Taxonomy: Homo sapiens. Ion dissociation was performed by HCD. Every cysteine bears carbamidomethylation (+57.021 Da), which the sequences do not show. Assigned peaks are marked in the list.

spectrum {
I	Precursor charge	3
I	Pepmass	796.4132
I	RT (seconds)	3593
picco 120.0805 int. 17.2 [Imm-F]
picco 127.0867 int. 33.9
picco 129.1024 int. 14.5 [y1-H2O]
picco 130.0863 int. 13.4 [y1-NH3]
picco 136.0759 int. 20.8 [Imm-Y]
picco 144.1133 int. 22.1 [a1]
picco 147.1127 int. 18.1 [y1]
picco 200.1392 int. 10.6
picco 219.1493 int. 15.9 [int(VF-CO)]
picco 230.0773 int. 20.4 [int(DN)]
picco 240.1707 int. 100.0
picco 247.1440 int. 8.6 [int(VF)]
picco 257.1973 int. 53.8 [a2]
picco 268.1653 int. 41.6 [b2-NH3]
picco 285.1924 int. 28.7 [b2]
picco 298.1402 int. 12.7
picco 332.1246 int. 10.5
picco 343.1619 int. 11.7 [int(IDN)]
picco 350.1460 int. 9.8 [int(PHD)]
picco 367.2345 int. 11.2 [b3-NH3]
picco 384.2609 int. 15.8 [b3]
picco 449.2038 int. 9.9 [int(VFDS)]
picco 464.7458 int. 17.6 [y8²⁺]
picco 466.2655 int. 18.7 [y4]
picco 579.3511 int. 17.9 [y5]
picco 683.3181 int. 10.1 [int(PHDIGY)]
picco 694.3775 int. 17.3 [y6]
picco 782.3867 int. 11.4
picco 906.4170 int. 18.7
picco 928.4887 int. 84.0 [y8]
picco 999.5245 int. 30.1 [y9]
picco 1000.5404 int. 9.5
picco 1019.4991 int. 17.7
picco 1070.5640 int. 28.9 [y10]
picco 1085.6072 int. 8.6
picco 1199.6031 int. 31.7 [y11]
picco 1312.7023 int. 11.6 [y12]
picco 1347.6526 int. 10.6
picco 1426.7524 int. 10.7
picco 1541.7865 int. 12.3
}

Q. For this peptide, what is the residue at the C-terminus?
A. The residue is lysine (K).

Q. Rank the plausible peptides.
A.
* (carb)-KIVFDSIDNLEAAPHDIGYVK (very high)

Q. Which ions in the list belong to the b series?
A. b2 and b3.